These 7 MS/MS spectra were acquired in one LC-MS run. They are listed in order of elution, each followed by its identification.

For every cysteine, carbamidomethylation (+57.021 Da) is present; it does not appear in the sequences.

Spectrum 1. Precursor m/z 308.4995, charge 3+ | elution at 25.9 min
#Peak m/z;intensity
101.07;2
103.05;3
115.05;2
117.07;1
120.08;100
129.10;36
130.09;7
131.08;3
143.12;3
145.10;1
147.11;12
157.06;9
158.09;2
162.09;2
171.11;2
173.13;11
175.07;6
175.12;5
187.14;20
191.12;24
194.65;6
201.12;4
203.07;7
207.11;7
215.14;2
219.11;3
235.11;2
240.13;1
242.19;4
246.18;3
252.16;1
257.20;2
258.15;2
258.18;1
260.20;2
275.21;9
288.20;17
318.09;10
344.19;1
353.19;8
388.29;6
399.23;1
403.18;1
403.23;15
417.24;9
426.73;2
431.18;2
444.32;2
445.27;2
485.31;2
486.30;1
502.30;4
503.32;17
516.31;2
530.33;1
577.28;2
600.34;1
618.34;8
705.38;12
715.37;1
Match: AFSDDLKK (secure, 99%)
Calculated monoisotopic mass: 922.4760 Da; Precursor mass error: +0.7 ppm; Bonds covered: 7 of 7; Residues whose order the peaks leave open: none
Fragment ions: 120.08 immonium F | 129.10 y1-H2O | 130.09 y1-NH3 | 147.11 y1 | 175.07 SD-CO internal | 191.12 a2 | 194.65 y3²⁺ | 203.07 SD internal | 207.11 FS-CO internal | 219.11 b2 | 235.11 FS internal | 242.19 LK internal | 252.16 y4²⁺ | 257.20 y2-H2O | 258.18 y2-NH3 | 275.21 y2 | 318.09 SDD internal | 344.19 y6-H2O²⁺ | 353.19 y6²⁺ | 388.29 y3 | 426.73 y7²⁺ | 431.18 SDDL internal | 485.31 y4-H2O | 503.32 y4 | 600.34 y5-H2O | 618.34 y5 | 705.38 y6

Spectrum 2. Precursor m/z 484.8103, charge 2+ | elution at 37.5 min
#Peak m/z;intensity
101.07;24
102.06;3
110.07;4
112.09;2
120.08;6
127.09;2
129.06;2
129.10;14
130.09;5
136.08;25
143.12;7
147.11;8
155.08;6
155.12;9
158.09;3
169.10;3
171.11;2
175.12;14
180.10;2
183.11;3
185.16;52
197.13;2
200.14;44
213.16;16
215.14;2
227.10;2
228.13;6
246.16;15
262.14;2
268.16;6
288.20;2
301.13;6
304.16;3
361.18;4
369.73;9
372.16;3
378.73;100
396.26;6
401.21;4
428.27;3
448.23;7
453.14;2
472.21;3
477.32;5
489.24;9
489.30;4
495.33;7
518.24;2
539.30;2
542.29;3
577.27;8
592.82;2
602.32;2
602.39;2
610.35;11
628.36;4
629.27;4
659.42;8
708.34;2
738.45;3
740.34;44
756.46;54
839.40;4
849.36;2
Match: IVPGIKVDK (secure, 98%)
Calculated monoisotopic mass: 967.6066 Da; Precursor mass error: -0.6 ppm; Bonds covered: 5 of 8; Protein match: Fructose-bisphosphate aldolase (AXG93_4542s1060, A0A176W271); Taxon: Marchantia polymorpha; Residues whose order the peaks leave open: P3-I5, K6-V7
Fragment ions: 127.09 PG-CO internal | 129.10 y1-H2O | 130.09 y1-NH3 | 143.12 GI-CO internal | 147.11 y1 | 155.08 PG internal | 171.11 GI internal | 185.16 a2 | 197.13 VP internal | 213.16 b2 | 262.14 y2 | 268.16 PGI internal | 369.73 y7-H2O²⁺ | 378.73 y7²⁺ | 396.26 PGIK internal | 428.27 y8²⁺ | 489.30 y4 | 495.33 PGIKV internal | 610.35 PGIKVD internal | 738.45 y7-H2O | 756.46 y7

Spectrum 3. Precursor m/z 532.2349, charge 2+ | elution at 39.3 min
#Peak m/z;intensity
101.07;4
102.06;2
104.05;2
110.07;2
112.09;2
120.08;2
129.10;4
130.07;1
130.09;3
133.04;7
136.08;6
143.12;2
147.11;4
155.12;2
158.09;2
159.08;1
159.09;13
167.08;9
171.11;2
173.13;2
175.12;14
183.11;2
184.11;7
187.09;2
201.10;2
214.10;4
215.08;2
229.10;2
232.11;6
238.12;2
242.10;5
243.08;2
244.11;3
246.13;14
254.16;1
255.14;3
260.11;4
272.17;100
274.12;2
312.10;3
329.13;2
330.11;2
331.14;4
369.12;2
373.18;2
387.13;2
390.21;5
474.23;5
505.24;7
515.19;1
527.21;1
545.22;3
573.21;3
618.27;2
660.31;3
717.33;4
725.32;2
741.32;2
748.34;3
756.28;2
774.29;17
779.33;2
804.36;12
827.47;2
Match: QMSGWSDPR (secure, 99%)
Calculated monoisotopic mass: 1062.4553 Da; Precursor mass error: -0.0 ppm; Bonds covered: 6 of 8; Residues whose order the peaks leave open: Q1-M2, S6-D7
Fragment ions: 101.07 a1 | 104.05 immonium M | 112.09 immonium R-NH3 | 158.09 y1-NH3 | 159.09 immonium W | 175.12 y1 | 232.11 a2 | 242.10 b2-H2O | 243.08 b2-NH3 | 244.11 GW internal | 254.16 y2-H2O | 255.14 y2-NH3 | 260.11 b2 | 272.17 y2 | 329.13 b3-H2O | 330.11 b3-NH3 | 387.13 b4-NH3 | 474.23 y4 | 573.21 b5-NH3 | 660.31 y5 | 717.33 y6 | 774.29 b7-H2O | 804.36 y7

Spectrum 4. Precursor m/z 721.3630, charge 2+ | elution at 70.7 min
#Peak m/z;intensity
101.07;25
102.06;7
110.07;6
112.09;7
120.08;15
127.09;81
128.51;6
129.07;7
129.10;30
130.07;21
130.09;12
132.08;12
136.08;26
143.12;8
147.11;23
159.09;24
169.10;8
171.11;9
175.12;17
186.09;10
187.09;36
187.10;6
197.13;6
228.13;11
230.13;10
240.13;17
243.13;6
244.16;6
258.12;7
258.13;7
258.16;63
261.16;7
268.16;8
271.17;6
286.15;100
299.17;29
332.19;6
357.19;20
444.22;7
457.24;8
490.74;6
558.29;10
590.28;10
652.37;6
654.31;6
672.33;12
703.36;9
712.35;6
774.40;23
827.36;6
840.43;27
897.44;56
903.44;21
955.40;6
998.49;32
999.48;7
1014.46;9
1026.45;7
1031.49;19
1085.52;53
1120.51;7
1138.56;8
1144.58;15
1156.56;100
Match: VWASTGPANTYFK (probable, 90%)
Calculated monoisotopic mass: 1440.7038 Da; Precursor mass error: +5.3 ppm; Bonds covered: 9 of 12; Protein match: Uncharacterized protein (Mp_3g13570, A0AAF6B0F9); Taxon: Marchantia polymorpha; Residues whose order the peaks leave open: V1-W2, P7-A8, Y11-F12
Fragment ions: 120.08 immonium F | 129.10 y1-H2O | 130.09 y1-NH3 | 136.08 immonium Y | 147.11 y1 | 159.09 immonium W | 169.10 PA internal | 186.09 AN internal | 230.13 WA-CO internal | 258.12 WA internal | 258.16 a2 | 286.15 b2 | 357.19 b3 | 444.22 b4 | 457.24 y3 | 490.74 y9-H2O²⁺ | 558.29 y4 | 672.33 y5 | 712.35 prec-H2O²⁺ | 840.43 y7 | 897.44 y8 | 998.49 y9 | 1085.52 y10 | 1138.56 y11-H2O | 1156.56 y11

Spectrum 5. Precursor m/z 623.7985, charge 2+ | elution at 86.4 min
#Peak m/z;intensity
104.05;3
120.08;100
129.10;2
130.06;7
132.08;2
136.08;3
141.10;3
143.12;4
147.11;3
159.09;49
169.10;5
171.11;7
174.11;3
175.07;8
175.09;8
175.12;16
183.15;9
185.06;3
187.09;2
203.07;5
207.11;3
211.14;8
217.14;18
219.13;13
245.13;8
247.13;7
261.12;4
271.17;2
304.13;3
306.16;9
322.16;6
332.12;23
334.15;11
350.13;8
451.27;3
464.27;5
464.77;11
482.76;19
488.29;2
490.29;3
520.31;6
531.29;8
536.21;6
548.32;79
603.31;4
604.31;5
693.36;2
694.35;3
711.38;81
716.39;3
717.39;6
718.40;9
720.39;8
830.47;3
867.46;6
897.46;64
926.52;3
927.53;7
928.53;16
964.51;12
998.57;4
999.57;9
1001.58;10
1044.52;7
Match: DSFWYPYIR (secure, 99%)
Calculated monoisotopic mass: 1245.5819 Da; Precursor mass error: +0.5 ppm; Bonds covered: 6 of 8; Protein match: Rubisco LSMT substrate-binding domain-containing protein (AXG93_4876s1110, A0A176WC59); Taxon: Marchantia polymorpha; Residues whose order the peaks leave open: D1-S2, Y7-I8
Fragment ions: 120.08 immonium F | 136.08 immonium Y | 159.09 immonium W | 175.07 a2 | 175.12 y1 | 185.06 b2-H2O | 203.07 b2 | 261.12 YP internal | 271.17 y2-NH3 | 306.16 FW-CO internal | 332.12 b3-H2O | 334.15 FW internal | 350.13 b3 | 451.27 y3 | 531.29 y4-NH3 | 536.21 b4 | 548.32 y4 | 694.35 y5-NH3 | 711.38 y5 | 897.46 y6 | 1044.52 y7
Probable second peptide in the scan: IGLPFAEPYLK (2+), giving 147.11 y1 | 171.11 b2 | 520.31 y4 | 720.39 y6 | 867.46 y7 | 964.51 y8

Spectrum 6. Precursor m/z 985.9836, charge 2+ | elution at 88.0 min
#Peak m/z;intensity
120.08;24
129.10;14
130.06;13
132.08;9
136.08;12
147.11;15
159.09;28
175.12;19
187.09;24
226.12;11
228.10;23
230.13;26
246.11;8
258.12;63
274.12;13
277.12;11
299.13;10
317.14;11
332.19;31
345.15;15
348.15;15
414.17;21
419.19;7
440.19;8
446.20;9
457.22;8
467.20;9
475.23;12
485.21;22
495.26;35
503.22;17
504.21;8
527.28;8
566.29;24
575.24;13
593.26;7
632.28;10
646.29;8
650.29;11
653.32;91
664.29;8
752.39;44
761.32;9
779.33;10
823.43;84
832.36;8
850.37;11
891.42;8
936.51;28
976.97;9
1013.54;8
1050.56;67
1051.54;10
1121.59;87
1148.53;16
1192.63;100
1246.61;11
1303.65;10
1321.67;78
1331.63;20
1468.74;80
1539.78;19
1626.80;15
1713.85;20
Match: AWSSAFEAANLAVSAYGGAK (secure, 99%)
Calculated monoisotopic mass: 1969.9534 Da; Precursor mass error: -0.4 ppm; Bonds covered: 16 of 19; Protein match: 3,4-dihydroxy-2-butanone kinase (AXG93_3415s1380, A0A176WEB1); Taxon: Marchantia polymorpha; Residues whose order the peaks leave open: A1-W2, G17-A19
Fragment ions: 120.08 immonium F | 129.10 y1-H2O | 136.08 immonium Y | 147.11 y1 | 159.09 immonium W | 228.10 SSA-H2O internal | 230.13 a2 | 246.11 SSA internal | 258.12 b2 | 274.12 WS internal | 277.12 FE internal | 332.19 y4 | 345.15 b3 | 348.15 AFE internal | 414.17 b4-H2O | 419.19 AFEA internal | 475.23 a5 | 485.21 b5-H2O | 495.26 y5 | 503.22 b5 | 566.29 y6 | 632.28 b6-H2O | 650.29 b6 | 653.32 y7 | 752.39 y8 | 761.32 b7-H2O | 779.33 b7 | 823.43 y9 | 832.36 b8-H2O | 850.37 b8 | 936.51 y10 | 976.97 prec-H2O²⁺ | 1050.56 y11 | 1121.59 y12 | 1148.53 b11 | 1192.63 y13 | 1321.67 y14 | 1468.74 y15 | 1539.78 y16 | 1626.80 y17 | 1713.85 y18

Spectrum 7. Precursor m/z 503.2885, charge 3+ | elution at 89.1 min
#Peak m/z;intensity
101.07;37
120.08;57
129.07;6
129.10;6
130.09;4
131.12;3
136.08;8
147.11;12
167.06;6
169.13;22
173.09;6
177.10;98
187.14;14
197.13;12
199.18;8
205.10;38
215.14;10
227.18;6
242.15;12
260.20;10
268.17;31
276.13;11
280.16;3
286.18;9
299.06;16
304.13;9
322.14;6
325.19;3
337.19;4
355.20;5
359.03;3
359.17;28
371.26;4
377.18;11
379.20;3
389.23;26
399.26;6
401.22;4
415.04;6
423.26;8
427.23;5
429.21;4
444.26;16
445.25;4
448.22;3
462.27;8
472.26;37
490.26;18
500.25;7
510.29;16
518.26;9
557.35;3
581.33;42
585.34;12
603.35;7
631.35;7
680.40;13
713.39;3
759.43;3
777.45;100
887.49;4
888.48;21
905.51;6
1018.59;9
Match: GFATIIQPVASYLK (secure, 99%)
Calculated monoisotopic mass: 1506.8446 Da; Precursor mass error: -0.6 ppm; Bonds covered: 12 of 13; Residues whose order the peaks leave open: G1-F2
Fragment ions: 101.07 immonium Q | 120.08 immonium F | 129.10 y1-H2O | 130.09 y1-NH3 | 136.08 immonium Y | 147.11 y1 | 169.13 PV-CO internal | 173.09 AT internal | 177.10 a2 | 187.14 TI-CO internal | 197.13 PV internal | 199.18 II-CO internal | 205.10 b2 | 215.14 TI internal | 227.18 II internal | 242.15 IQ internal | 260.20 y2 | 268.17 PVA internal | 276.13 b3 | 286.18 ATI internal | 304.13 ASY-H2O internal | 322.14 ASY internal | 325.19 QPV internal | 355.20 PVAS internal | 359.17 b4-H2O | 377.18 b4 | 389.23 y7²⁺ | 399.26 ATII internal | 423.26 y3 | 444.26 y8-H2O²⁺ | 462.27 a5 | 472.26 b5-H2O | 490.26 b5 | 510.29 y4 | 518.26 PVASY internal | 581.33 y5 | 585.34 b6-H2O | 603.35 b6 | 631.35 PVASYL internal | 680.40 y6 | 713.39 b7-H2O | 777.45 y7 | 887.49 y8-H2O | 888.48 y8-NH3 | 905.51 y8 | 1018.59 y9

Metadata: Species sampled: Marchantia polymorpha. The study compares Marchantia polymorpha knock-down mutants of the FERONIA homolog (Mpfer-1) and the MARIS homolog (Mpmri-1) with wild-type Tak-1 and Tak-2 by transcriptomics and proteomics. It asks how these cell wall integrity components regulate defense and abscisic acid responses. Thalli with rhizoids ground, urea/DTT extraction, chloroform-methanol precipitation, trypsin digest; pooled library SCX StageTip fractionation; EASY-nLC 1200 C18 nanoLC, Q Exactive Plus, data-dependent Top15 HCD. The sample: run type: fraction series; material: thallus with rhizoids; pooled conditions: Tak-1, Tak-2, Mpfer-1, Mpmri-1; extract: strong cation exchange fractionation; fraction: SCX fraction 7. Proteolysis was carried out with trypsin. Tandem mass spectra were obtained on Q Exactive Plus by means of HCD fragmentation.